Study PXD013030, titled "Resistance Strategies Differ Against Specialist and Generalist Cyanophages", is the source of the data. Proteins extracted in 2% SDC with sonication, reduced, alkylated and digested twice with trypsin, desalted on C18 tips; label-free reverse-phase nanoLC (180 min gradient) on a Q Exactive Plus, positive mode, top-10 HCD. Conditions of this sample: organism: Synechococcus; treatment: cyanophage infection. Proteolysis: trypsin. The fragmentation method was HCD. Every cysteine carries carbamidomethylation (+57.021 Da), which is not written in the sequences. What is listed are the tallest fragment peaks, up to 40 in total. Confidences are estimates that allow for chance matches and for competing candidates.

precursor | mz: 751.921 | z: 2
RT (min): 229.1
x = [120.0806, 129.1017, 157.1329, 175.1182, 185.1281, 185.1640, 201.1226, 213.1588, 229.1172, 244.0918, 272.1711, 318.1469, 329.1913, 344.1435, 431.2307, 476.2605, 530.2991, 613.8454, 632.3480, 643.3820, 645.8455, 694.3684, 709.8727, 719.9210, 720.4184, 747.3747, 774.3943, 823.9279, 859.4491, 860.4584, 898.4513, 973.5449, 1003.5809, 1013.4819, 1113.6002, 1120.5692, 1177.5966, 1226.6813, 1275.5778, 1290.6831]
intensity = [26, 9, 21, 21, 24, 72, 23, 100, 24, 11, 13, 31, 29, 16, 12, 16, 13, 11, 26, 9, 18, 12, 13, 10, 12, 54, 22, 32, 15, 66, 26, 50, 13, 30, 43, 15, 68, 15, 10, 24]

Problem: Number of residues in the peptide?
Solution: Length: 13 residues.

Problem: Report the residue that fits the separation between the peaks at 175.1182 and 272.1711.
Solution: Measured gap 97.0529 versus residue mass 97.0528: a match to proline (P).

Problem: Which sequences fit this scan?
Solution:
1. VLIGM[+15.9949]LLDK[+27.9949]FGPR	0.90

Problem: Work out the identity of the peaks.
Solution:
b2	213.1588
a2	185.1640
y10	1177.5966
y7	860.4584
y6	747.3747
y8	973.5449
y10-64	1113.6002
internal IGM[+15.9949]	318.1469
y3	329.1913
y5	632.3480
F immonium	120.0806
y11	1290.6831
internal LD	229.1172
internal LD-28	201.1226
y1	175.1182
y11^2	645.8455
y4	476.2605
y9	1120.5692
y11-64	1226.6813
b5	530.2991
y2	272.1711
internal LIGM[+15.9949]	431.2307
precursor-64^2+i	720.4184
y11-64^2	613.8454
precursor-64^2	719.9210
b6	643.3820